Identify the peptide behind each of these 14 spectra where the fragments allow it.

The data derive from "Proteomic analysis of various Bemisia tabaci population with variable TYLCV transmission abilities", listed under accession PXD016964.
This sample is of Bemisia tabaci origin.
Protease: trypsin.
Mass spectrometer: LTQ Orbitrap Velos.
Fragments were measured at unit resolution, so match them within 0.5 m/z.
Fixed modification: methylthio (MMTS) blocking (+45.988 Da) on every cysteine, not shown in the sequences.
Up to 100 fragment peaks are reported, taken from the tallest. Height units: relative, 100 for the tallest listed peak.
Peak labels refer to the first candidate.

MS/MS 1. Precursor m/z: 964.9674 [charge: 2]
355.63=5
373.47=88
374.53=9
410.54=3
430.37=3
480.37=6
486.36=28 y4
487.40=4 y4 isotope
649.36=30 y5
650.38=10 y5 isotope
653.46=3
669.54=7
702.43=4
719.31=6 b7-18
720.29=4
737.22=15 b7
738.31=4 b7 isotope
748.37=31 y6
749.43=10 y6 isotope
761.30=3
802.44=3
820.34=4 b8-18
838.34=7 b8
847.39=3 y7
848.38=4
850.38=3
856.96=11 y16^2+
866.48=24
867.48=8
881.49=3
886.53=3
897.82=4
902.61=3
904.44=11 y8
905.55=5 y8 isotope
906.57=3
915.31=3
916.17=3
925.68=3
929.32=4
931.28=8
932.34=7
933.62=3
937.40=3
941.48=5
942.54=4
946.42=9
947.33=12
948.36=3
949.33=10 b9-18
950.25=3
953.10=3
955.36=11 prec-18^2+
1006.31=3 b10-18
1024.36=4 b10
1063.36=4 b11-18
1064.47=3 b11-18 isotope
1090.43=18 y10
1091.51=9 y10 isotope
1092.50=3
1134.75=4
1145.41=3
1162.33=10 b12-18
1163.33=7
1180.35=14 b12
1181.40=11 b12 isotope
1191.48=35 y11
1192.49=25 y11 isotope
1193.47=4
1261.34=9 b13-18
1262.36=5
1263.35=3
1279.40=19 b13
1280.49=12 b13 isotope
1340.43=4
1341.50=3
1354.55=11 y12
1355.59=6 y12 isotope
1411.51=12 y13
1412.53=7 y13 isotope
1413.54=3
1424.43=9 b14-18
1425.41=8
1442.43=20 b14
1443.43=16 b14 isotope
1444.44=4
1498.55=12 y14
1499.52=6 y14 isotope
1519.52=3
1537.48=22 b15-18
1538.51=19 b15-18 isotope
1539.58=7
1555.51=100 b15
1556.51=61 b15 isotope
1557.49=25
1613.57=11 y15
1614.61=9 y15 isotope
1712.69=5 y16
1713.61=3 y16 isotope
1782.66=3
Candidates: {"SQVDSGYTEGGVVYIPEK at M+1": "99%"}
Bonds covered: 13 of 17; Species: Bemisia tabaci; Order not shown by the fragments: S1-Q2, E9-G10, P16-K18

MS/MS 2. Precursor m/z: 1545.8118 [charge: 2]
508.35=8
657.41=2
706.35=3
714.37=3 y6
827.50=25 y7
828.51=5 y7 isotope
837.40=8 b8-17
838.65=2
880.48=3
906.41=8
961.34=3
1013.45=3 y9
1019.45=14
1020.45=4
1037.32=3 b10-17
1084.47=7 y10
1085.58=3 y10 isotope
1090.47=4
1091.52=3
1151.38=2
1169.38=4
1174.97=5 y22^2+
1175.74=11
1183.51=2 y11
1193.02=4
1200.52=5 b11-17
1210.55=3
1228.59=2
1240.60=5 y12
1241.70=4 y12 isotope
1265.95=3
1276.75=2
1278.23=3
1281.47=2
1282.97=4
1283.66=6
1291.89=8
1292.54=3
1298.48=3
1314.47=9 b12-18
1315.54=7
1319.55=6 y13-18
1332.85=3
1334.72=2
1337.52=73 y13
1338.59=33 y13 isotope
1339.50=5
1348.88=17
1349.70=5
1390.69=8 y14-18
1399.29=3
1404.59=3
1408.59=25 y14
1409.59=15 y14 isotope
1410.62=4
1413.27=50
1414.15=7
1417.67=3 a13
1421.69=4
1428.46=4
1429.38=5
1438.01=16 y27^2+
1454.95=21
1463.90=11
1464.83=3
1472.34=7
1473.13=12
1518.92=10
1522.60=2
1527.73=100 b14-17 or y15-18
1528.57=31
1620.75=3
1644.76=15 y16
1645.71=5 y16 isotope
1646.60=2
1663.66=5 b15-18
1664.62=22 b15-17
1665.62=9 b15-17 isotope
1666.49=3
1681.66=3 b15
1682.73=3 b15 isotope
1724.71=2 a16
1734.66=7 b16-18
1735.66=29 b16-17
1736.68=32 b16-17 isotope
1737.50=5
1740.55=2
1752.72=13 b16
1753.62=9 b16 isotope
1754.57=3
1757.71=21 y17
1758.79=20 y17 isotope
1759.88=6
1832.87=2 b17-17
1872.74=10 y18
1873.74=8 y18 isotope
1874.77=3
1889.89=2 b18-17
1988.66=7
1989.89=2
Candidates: {"QSPLVSELSLYDIVHAPGVAADLSHIETK at M+1": "99%"}
Bonds covered: 13 of 28; Species: Bemisia tabaci; Order not shown by the fragments: Q1-S2, P3-E7, L8-Y11, V14-H15, A21-D22, S24-K29

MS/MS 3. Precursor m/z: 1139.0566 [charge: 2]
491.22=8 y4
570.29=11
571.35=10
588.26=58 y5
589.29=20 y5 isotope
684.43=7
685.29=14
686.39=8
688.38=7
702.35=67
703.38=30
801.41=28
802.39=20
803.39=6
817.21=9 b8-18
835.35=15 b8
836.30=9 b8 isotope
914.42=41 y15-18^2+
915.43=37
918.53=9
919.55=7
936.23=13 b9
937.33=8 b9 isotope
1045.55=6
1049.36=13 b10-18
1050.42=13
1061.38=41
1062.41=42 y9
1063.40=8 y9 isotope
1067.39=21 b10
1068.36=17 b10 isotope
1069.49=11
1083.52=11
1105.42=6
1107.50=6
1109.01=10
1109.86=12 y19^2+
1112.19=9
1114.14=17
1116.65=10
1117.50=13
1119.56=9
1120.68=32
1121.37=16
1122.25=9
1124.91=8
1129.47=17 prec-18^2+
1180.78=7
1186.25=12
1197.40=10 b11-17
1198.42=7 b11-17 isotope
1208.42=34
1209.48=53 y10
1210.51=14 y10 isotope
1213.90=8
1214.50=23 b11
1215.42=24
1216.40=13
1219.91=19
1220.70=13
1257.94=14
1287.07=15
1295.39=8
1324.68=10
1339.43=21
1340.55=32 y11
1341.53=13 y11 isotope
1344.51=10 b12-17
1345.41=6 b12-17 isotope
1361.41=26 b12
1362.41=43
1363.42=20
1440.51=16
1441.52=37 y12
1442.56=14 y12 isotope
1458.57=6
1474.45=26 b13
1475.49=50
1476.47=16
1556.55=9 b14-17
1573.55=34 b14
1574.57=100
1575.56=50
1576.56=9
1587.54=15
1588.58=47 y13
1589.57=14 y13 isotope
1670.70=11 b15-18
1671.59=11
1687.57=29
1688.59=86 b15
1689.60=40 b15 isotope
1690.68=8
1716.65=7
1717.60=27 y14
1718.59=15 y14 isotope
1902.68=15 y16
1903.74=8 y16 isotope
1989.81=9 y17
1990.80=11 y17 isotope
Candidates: {"GKTSGQEFTMFFIVN[Deamidated]PTENK at M+1": "85%"}
Bonds covered: 14 of 19; Order not shown by the fragments: K2-T3, G5-Q6, T17-K20

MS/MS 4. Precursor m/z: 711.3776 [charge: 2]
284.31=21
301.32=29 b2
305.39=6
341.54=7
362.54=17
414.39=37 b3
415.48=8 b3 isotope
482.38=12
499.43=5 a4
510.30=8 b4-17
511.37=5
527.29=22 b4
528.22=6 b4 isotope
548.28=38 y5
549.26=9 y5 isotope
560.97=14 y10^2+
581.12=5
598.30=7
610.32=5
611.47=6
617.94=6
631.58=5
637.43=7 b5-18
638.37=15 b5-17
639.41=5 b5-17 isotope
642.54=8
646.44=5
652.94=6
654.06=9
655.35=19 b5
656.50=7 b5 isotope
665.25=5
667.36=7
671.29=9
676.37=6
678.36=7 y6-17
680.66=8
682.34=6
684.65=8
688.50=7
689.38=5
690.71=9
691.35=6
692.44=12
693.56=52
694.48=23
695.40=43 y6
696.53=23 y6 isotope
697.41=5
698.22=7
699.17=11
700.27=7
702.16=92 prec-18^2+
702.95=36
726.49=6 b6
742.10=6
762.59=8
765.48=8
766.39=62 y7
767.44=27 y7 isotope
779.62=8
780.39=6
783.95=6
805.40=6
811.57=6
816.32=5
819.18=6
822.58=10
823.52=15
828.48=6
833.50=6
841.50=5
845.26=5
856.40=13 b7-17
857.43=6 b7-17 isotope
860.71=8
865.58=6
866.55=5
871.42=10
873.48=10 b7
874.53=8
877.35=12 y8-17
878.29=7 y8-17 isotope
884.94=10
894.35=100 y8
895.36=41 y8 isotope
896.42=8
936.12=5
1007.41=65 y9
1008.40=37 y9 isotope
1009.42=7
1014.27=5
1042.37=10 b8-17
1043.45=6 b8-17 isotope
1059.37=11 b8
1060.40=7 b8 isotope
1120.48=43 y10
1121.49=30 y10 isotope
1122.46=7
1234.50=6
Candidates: {"WNLLQAFWGTGK at M+1": "99%"}
Bonds covered: 7 of 11; Species: Bemisia tabaci; Order not shown by the fragments: W1-N2, G9-K12

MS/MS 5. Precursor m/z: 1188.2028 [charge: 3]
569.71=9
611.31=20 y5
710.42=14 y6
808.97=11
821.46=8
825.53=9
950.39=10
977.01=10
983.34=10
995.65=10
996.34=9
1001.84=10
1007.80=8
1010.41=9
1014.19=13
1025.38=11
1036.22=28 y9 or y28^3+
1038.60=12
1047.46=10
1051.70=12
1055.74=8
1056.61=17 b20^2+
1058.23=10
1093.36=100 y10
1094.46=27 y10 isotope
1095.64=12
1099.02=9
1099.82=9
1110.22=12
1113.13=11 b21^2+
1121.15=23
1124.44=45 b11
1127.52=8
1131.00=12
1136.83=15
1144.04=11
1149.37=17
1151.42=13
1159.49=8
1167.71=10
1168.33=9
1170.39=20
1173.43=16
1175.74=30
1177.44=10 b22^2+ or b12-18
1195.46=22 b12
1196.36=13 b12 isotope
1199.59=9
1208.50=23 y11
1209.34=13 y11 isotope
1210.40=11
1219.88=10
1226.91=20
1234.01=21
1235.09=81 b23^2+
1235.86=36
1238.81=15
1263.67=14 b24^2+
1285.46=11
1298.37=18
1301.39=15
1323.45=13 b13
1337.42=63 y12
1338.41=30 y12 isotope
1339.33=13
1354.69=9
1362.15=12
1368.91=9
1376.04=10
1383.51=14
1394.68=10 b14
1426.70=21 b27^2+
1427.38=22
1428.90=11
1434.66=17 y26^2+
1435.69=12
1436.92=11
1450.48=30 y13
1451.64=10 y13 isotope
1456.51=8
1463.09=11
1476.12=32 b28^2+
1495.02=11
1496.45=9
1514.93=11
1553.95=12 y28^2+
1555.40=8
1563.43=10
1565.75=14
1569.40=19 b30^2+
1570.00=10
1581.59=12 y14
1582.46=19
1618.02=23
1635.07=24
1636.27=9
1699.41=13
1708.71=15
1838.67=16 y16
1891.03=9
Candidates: {"DLVGATHTEAEAKAEAEEQMIEDGPNDVGEMFK at M+1": "98%"}
Bonds covered: 16 of 32; Species: Bemisia tabaci; Order not shown by the fragments: D1-A5, T6-H7, T8-E11, E15-E17, E18-Q19, P25-D27, G29-E30, M31-K33

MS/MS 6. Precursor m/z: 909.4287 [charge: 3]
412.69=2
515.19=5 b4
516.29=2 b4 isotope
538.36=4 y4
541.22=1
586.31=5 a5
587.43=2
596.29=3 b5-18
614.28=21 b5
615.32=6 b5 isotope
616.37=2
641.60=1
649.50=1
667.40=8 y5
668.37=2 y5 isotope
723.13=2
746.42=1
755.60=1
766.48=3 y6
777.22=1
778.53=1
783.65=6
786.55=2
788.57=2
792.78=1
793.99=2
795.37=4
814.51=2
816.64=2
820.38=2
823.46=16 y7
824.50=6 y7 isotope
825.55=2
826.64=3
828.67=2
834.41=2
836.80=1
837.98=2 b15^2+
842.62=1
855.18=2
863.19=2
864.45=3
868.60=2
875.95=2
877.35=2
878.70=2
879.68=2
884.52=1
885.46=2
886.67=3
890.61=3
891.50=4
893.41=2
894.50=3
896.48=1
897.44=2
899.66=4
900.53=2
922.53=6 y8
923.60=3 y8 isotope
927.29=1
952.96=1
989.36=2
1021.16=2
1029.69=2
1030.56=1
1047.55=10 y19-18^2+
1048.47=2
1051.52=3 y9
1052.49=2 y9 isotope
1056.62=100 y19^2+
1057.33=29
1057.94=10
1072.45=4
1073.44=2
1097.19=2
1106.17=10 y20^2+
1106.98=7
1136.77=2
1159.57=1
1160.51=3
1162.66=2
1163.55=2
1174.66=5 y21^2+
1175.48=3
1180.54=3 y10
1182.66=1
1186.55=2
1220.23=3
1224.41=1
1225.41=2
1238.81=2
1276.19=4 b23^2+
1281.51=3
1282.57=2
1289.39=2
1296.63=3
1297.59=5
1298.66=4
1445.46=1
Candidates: {"TFEHVPSEMGAEETEEVGVEHLLR at M+1": "99%"}
Bonds covered: 11 of 23; Species: Bemisia tabaci; Order not shown by the fragments: T1-E3, P6-T14, H21-L23

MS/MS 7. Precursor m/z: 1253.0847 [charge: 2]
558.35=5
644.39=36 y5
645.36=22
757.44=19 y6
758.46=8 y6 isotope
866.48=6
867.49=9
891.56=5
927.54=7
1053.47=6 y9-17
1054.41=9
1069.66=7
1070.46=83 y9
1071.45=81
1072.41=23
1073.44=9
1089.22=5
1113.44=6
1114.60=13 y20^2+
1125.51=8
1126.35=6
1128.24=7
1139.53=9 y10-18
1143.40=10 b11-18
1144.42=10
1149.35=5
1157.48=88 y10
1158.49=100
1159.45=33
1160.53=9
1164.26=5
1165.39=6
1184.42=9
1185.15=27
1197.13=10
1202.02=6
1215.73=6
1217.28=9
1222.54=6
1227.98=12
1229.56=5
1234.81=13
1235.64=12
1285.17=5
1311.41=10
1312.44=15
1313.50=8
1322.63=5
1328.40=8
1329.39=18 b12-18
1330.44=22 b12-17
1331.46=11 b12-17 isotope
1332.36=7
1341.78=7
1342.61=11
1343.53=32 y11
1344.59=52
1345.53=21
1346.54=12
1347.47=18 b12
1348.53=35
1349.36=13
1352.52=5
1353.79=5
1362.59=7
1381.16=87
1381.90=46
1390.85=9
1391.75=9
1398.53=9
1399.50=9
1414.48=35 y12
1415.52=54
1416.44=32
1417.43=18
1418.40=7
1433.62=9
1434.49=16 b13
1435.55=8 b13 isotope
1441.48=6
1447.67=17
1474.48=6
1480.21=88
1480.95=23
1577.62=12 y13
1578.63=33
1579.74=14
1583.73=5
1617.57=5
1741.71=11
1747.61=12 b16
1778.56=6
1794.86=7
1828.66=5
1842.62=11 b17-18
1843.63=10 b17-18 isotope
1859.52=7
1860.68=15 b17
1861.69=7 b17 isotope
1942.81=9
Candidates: {"LYGNN[Deamidated]GGSYYAWSPSELPMLQR at M+1": "75%", "LYGN[Deamidated]NGGSYYAWSPSELPMLQR at M+1": "15%"}
Species: Bemisia tabaci

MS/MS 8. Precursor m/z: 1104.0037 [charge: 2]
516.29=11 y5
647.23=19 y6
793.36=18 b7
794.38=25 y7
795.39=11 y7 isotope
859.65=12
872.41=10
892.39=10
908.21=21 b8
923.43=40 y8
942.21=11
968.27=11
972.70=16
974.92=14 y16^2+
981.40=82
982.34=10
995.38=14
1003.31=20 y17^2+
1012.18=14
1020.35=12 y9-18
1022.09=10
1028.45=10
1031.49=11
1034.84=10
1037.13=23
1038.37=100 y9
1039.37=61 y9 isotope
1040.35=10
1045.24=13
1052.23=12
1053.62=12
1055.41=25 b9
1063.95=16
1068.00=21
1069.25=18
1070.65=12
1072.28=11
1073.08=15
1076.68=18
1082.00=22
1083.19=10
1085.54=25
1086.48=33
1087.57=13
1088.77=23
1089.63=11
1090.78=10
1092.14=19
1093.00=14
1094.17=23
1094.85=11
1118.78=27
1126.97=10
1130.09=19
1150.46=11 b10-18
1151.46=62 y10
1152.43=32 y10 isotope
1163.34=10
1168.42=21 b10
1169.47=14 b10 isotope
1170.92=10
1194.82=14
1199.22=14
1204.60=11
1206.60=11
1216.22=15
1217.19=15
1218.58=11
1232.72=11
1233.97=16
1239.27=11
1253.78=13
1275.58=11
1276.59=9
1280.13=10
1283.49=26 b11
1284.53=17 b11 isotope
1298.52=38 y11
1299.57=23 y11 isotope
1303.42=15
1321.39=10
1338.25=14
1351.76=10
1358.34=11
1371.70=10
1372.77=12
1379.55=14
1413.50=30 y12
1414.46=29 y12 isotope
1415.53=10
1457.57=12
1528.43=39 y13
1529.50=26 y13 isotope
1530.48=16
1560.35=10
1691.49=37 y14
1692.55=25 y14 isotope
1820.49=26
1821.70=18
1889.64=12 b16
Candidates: {"VTGQEYDDFIDEFMQAAVK at M+1": "99%"}
Bonds covered: 13 of 18; Species: Bemisia tabaci; Order not shown by the fragments: V1-T2, Q4-E5, Q15-A16, A17-K19

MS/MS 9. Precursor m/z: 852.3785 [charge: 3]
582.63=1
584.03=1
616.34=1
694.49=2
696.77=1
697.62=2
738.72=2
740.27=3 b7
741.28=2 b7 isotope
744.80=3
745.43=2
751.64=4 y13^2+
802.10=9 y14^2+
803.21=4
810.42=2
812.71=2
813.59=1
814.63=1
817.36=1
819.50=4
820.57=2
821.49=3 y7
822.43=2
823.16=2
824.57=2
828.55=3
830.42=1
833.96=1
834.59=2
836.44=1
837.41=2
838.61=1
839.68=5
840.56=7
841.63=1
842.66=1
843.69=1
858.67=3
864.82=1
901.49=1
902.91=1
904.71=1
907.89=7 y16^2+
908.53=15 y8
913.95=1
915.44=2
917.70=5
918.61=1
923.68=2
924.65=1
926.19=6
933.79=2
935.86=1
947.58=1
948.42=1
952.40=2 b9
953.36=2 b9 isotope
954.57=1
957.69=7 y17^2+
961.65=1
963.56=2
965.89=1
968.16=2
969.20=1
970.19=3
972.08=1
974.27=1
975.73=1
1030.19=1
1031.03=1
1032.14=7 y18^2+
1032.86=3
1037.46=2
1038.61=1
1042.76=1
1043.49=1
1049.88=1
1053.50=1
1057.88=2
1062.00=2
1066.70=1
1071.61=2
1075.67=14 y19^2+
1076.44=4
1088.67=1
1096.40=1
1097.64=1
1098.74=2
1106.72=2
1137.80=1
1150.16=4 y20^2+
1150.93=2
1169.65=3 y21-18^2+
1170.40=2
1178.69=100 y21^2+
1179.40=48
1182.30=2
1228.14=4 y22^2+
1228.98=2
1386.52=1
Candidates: {"VVGCSCVVITDYGEESPALDHLR at M+1": "90%"}
Bonds covered: 11 of 22; Species: Bemisia tabaci; Order not shown by the fragments: V8-I9, D11-E15, P17-R23

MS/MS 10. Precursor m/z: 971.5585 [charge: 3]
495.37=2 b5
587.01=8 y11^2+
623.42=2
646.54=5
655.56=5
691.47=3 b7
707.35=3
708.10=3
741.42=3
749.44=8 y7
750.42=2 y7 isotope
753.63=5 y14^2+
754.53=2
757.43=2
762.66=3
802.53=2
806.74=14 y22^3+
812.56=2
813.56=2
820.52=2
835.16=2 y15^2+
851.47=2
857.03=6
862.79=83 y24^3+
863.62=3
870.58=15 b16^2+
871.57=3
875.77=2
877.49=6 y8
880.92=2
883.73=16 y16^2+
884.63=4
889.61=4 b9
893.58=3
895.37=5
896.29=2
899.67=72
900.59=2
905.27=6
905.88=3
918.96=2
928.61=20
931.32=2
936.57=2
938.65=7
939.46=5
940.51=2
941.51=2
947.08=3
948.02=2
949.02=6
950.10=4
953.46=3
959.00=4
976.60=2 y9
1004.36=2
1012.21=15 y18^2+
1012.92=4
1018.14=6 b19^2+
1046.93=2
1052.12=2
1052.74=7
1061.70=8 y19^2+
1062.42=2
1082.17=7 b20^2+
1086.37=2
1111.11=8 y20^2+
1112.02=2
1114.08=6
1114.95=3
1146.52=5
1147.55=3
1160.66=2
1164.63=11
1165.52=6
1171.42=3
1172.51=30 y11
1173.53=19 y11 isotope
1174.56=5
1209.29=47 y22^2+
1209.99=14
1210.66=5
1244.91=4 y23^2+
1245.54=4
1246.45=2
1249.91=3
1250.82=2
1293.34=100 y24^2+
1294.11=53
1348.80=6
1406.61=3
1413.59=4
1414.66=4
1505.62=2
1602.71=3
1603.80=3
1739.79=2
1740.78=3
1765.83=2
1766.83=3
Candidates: {"VVQPAPVVVKEPYPVHPVVQPVVHAAR at M+1": "99%"}
Bonds covered: 13 of 26; Species: Bemisia tabaci; Order not shown by the fragments: V1-Q3, P6-V7, K10-E11, P14-H16, P17-V18, P21-R27

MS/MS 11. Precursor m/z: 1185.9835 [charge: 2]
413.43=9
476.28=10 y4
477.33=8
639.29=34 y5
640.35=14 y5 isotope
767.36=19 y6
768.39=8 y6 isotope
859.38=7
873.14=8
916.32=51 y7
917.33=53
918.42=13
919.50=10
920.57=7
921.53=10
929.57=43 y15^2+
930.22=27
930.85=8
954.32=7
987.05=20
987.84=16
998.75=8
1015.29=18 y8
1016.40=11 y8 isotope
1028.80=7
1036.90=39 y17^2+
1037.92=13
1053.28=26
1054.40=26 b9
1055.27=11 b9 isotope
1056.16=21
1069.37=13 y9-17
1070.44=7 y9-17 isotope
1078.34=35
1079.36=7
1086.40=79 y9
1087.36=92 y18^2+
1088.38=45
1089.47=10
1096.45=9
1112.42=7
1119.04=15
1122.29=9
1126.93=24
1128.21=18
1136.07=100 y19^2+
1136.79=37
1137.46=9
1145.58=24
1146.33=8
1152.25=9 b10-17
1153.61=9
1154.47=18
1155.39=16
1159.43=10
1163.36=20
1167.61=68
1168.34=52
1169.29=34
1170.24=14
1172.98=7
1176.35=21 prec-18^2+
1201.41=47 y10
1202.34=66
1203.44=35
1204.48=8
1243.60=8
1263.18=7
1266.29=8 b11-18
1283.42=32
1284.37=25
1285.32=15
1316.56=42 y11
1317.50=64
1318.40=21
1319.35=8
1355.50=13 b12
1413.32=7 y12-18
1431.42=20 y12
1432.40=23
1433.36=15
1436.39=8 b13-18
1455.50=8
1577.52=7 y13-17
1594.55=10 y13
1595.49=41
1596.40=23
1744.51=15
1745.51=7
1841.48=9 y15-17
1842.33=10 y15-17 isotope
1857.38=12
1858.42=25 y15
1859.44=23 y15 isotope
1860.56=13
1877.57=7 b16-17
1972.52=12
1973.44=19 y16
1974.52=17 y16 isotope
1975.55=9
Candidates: {"VPTVDN[Deamidated]CYDDDAVCKYEATR at M+1": "90%"}
Bonds covered: 15 of 19; Species: Bemisia tabaci; Order not shown by the fragments: N6-C7, E17-R20

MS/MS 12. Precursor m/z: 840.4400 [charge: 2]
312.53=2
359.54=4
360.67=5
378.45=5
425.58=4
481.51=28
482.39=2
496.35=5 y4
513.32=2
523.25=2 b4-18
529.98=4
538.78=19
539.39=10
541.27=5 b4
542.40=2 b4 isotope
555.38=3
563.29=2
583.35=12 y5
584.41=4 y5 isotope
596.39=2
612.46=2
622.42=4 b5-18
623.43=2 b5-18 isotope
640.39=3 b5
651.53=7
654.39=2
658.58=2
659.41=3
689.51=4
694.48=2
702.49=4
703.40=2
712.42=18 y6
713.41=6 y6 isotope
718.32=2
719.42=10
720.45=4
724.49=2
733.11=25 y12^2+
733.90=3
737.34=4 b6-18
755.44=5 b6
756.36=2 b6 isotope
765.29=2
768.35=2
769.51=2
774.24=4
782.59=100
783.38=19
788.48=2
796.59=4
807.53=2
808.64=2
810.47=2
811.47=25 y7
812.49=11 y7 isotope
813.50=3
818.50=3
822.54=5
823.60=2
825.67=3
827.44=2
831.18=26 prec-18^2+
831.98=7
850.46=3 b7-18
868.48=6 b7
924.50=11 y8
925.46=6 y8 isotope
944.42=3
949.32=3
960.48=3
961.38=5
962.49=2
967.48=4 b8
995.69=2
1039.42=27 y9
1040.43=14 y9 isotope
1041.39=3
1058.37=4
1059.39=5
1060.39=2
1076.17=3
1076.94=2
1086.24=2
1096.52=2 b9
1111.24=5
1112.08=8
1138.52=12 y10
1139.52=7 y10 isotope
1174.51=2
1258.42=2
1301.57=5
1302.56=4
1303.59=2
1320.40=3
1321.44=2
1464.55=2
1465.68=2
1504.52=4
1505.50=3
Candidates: {"TLYYVDIVESAIHR at M+1": "99%"}
Bonds covered: 8 of 13; Species: Bemisia tabaci; Order not shown by the fragments: T1-L2, A11-R14

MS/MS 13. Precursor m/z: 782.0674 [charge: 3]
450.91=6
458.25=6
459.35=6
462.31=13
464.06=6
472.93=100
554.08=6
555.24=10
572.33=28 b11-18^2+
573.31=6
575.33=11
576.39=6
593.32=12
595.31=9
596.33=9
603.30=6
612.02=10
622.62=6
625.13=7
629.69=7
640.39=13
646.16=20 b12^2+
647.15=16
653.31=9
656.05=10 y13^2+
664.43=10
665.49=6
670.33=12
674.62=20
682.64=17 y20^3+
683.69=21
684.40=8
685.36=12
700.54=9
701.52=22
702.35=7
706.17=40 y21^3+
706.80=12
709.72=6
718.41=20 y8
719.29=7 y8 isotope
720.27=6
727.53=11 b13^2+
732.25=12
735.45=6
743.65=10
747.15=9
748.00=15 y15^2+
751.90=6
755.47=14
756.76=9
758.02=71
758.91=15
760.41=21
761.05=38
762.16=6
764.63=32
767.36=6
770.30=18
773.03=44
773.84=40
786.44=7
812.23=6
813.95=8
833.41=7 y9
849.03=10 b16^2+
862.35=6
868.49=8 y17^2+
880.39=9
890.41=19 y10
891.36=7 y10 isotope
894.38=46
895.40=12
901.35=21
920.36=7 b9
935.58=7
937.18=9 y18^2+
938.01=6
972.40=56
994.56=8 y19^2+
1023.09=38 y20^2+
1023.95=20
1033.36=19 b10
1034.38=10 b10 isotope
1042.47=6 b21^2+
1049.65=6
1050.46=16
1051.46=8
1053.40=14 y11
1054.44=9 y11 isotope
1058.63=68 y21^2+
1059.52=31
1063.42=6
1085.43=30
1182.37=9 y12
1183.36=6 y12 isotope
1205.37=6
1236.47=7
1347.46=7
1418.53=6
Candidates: {"NLAGDHIQALKEYGDAASTAGLK at M+1": "90%", "N[Deamidated]LAGDHIQALKEYGDAASTAGLK": "5%"}
Either deamidation, or the instrument picked a heavier isotope.
Bonds covered: 15 of 22; Species: Bemisia tabaci; Order not shown by the fragments: N1-L2, I7-Q8, A17-G21, L22-K23

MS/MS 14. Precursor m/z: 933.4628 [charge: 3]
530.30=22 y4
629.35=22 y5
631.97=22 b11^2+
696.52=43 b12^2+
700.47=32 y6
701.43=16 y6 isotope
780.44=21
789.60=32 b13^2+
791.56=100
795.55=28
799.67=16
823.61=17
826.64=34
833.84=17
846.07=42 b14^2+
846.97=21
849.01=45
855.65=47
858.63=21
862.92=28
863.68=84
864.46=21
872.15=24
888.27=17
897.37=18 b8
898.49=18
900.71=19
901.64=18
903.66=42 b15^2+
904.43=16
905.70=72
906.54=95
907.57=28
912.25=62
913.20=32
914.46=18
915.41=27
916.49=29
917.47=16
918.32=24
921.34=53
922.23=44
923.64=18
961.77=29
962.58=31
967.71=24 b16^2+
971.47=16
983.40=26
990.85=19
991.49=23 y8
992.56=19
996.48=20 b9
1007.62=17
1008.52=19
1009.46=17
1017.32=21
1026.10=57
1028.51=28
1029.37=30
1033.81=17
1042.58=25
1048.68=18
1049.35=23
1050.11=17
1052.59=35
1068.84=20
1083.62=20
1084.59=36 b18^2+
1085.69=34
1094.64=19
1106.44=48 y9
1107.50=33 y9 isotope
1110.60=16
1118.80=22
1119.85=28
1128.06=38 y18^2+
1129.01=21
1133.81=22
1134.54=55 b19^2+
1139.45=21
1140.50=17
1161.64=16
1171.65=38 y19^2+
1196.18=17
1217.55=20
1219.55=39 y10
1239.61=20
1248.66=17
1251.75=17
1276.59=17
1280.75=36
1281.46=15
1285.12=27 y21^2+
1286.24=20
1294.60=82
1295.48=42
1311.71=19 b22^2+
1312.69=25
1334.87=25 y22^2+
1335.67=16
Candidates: {"KVNISPEEVHEEWIDQYAVNQIR at M+2": "95%"}
Bonds covered: 16 of 22; Species: Bemisia tabaci; Order not shown by the fragments: N3-I4, P6-E8, H10-E11, N20-I22